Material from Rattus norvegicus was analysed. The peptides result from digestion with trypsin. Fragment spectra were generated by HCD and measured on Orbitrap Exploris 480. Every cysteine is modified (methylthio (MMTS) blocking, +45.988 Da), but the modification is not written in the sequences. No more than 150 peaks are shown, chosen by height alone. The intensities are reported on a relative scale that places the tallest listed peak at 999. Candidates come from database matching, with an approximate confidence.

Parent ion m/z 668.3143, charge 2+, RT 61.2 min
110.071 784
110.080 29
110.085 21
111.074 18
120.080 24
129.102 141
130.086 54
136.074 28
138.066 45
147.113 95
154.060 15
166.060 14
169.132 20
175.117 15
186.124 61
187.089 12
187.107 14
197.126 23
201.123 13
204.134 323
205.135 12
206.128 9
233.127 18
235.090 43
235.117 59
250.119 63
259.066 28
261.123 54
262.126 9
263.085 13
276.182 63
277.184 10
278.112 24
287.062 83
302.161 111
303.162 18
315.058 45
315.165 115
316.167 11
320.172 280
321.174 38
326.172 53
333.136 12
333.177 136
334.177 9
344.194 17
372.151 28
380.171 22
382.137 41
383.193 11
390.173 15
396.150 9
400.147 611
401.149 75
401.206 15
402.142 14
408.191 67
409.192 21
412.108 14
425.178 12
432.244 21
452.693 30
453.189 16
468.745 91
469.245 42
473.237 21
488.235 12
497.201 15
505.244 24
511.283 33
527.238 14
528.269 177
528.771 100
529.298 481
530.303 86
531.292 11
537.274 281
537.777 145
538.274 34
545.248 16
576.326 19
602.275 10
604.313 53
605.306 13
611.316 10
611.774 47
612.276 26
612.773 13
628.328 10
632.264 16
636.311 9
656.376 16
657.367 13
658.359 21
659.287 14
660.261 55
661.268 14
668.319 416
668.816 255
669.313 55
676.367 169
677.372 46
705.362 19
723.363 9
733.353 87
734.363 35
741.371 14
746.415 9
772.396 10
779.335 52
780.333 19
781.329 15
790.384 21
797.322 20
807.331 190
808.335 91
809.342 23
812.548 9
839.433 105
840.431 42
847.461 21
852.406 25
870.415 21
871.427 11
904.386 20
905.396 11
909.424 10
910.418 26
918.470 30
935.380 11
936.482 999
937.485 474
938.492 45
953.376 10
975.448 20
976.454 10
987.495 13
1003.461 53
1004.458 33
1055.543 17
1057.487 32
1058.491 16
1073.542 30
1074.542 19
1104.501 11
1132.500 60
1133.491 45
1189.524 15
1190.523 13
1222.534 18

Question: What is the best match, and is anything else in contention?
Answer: LCHPYFPVEGK (near certain, 99%)

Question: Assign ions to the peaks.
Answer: 147.11 -> y1, 204.13 -> y2, 333.18 -> y3, 432.24 -> y4, 529.30 -> y5, 676.37 -> y6, 839.43 -> y7, 936.48 -> y8, 468.75 -> y8++, 1073.54 -> y9, 537.27 -> y9++, 1222.53 -> y10, 611.77 -> y10++, 263.09 -> b2, 400.15 -> b3, 497.20 -> b4, 660.26 -> b5, 807.33 -> b6, 904.39 -> b7, 452.69 -> b7++, 1003.46 -> b8, 1132.50 -> b9, 1189.52 -> b10, 129.10 -> y1-H2O, 130.09 -> y1-NH3, 186.12 -> y2-H2O, 187.11 -> y2-NH3, 315.17 -> y3-H2O, 511.28 -> y5-H2O, 658.36 -> y6-H2O, 918.47 -> y8-H2O, 528.27 -> y9-H2O++, 382.14 -> b3-H2O, 235.09 -> a2, 372.15 -> a3, 632.26 -> a5, 779.34 -> a6, 1104.50 -> a9, 668.32 -> prec++, 233.13 -> int PY-CO, 235.12 -> int HP, 259.07 -> int CH-CO, 261.12 -> int PY, 287.06 -> int CH, 326.17 -> int PVE, 344.19 -> int FPV, 383.19 -> int PVEG, 408.19 -> int PYF, 473.24 -> int FPVE, 505.24 -> int PYFP, 545.25 -> int HPYF, 604.31 -> int PYFPV, 733.35 -> int PYFPVE, 110.07 -> imm. H, 120.08 -> imm. F, 136.07 -> imm. Y, 111.07 -> imm. H iso1, 205.14 -> y2 iso1, 262.13 -> int PY iso1, 316.17 -> y3-H2O iso1, 334.18 -> y3 iso1, 401.15 -> b3 iso1, 409.19 -> int PYF iso1, 469.25 -> y8++ iso1, 528.77 -> y9-H2O++ iso1, 530.30 -> y5 iso1, 537.78 -> y9++ iso1, 538.27 -> y9++ iso2, 612.28 -> y10++ iso1, 612.77 -> y10++ iso2, 661.27 -> b5 iso1, 668.82 -> prec++ iso1, 669.31 -> prec++ iso2, 677.37 -> y6 iso1, 780.33 -> a6 iso1, 808.34 -> b6 iso1, 809.34 -> b6 iso2, 840.43 -> y7 iso1, 905.40 -> b7 iso1, 937.49 -> y8 iso1, 938.49 -> y8 iso2, 1004.46 -> b8 iso1, 1074.54 -> y9 iso1, 1190.52 -> b10 iso1

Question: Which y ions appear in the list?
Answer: y1, y2, y3, y4, y5, y6, y7, y8, y9 and y10.

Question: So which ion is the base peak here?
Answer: The peak at m/z 936.482 comes from y8, that is, the last 8 residues (PYFPVEGK), charge 1+.